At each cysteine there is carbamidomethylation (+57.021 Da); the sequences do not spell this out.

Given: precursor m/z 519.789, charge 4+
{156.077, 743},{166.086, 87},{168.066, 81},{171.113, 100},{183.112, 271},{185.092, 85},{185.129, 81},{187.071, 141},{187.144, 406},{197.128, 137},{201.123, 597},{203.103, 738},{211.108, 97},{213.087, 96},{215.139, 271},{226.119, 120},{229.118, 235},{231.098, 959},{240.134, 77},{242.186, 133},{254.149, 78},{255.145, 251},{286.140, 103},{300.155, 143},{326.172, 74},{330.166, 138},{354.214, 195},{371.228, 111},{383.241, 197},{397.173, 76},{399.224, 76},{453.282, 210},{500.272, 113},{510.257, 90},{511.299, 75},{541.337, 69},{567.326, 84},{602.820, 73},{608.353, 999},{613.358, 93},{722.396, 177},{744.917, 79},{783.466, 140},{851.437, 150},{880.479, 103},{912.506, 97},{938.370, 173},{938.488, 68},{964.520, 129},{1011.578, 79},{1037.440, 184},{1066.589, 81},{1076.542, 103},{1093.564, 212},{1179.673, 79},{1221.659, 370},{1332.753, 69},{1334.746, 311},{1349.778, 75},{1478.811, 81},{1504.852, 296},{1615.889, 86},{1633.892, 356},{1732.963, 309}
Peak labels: 156.077 [y1+ +H], 255.145 [y2+ +V], 383.241 [y3+ +K], 511.299 [y4+ +Q], 608.353 [y5+ +P], 722.396 [y6+ +N], 851.437 [y7+ +E], 964.520 [y8+ +L], 1093.564 [y9+ +E], 1221.659 [y10+ +K], 1334.746 [y11+ +L], 1504.852 [y13+ +GI], 1633.892 [y14+ +E], 1732.963 [y15+ +V], 215.139 [b2+ +IT], 613.358 [b11++], 1076.542 [y9-NH3+], 602.820 [y10-NH3++], 1615.889 [y14-H2O+], 197.128 [b2-H2O+], 326.172 [b3-H2O+], 187.144 [a2+], 171.113 [int. GI], 187.071 [int. EG], 201.123 [int. EV-CO], 203.103 [int. TE-CO], 211.108 [int. EV-H2O], 213.087 [int. TE-H2O], 226.119 [int. PQ], 229.118 [int. EV], 231.098 [int. TE], 242.186 [int. LK], 286.140 [int. VEG], 300.155 [int. EGI], 330.166 [int. TEV], 354.214 [int. PQK], 371.228 [int. LKE], 399.224 [int. VEGI], 453.282 [int. PQKV], 500.272 [int. KELE]
Ranked matches:
- ITEVEGILKELENPQKVH: very high, 99%
Mods: none | Calculated mass: 2075.1263 Da | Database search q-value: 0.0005 | Protein's organism: Caenorhabditis elegans | Termini: one end was not made by the enzyme

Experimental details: The biological source of the sample is Caenorhabditis elegans. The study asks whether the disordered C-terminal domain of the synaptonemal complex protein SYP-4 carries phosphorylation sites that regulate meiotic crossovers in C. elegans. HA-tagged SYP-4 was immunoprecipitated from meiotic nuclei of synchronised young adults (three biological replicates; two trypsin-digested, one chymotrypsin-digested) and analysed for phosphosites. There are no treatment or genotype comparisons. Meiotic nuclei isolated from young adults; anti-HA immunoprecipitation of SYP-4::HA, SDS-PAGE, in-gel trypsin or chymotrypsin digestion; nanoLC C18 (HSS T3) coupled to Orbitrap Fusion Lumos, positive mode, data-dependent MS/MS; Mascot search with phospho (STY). Protease for the digest: chymotrypsin.